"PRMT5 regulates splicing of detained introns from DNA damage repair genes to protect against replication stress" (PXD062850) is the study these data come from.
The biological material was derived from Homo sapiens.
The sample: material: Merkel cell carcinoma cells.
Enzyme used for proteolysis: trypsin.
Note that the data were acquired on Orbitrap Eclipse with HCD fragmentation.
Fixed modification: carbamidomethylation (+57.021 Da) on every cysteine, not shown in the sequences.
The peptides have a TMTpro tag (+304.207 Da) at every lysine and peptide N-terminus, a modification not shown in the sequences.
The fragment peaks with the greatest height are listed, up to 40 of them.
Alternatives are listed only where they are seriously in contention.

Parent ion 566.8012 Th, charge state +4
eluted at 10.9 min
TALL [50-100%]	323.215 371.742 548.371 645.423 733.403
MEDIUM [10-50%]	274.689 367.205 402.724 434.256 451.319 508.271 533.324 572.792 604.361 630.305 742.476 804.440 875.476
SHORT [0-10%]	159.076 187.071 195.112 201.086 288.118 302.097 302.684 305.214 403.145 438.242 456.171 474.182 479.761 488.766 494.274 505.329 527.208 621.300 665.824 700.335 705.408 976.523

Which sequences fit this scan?
EVAEAATGEDASSPPPK
Conf.: 99%
Alternatives: -

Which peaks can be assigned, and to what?
159.076 → int. TG
187.071 → int. GE
195.112 → int. PP
201.086 → int. AE
274.689 → y2^2
288.118 → int. TGE
302.097 → int. GED
305.214 → tag ion
323.215 → y3^2
371.742 → y4^2
403.145 → int. TGED
434.256 → b1
451.319 → y1
505.329 → a2
533.324 → b2
548.371 → y2
604.361 → b3
645.423 → y3
705.408 → a4
733.403 → b4
742.476 → y4
804.440 → b5
875.476 → b6
976.523 → b7

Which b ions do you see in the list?
b1, b2, b3, b4, b5, b6 and b7.

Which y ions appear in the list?
y1, y2, y3 and y4.

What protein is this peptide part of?
Synaptic vesicle membrane protein VAT-1 homolog (VAT1, Q99536), residues 6 to 22.